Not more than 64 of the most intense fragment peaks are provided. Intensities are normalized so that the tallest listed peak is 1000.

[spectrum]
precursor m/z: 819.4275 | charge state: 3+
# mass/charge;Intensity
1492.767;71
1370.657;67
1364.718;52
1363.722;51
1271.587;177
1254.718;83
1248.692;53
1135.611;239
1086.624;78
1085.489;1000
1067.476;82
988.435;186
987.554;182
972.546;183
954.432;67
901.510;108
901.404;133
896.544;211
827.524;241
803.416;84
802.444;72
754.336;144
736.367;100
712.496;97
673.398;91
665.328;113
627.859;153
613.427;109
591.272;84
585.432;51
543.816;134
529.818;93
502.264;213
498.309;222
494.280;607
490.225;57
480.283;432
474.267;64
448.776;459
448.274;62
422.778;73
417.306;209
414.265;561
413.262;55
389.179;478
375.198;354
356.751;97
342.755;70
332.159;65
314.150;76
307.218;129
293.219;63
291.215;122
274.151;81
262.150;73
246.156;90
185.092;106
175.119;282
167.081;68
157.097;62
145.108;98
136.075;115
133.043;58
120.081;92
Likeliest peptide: [iTRAQ4plex]-K[iTRAQ4plex]PVVDC[Carbamidomethyl]VVSVPSFYTDAER, confident
Elemental formula: C104[13C]6H174N26[15N]2O33S | Calculated mass: 2455.2661 Da | Precursor mass error: -2.2 ppm | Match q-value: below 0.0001 | Species: Mus musculus | Observed mass: 2455.261 Da
Annotation: immonium F 120.081 | immonium C(cam) 133.043 | immonium Y 136.075 | intact tag 145.108 | internal-PS-CO 157.097 | internal-PS-H2O 167.081 | y1 175.119 | internal-PS 185.092 | b3++ 307.218 | internal-PSF-H2O 314.150 | internal-PSF 332.159 | b4++ 356.751 | y3 375.198 | b5++ 414.265 | b1 417.306 | y4 490.225 | b6++ 494.280 | b7++ 543.816 | a3 585.432 | y5 591.272 | b3 613.427 | b9-H2O++ 627.859 | b4 712.496 | y6 754.336 | b5 827.524 | y7 901.404 | b6 987.554 | y8 988.435 | y9-H2O 1067.476 | y9 1085.489 | b7 1086.624 | b9-H2O 1254.718 | y11 1271.587 | y12 1370.657

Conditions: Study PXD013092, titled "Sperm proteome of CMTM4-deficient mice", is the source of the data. Species of origin: Mus musculus. The sample: material: sperm; itraq mix: Cmtm4 knockout and wild type. Digestion of the proteins employed trypsin. Recorded on Q Exactive.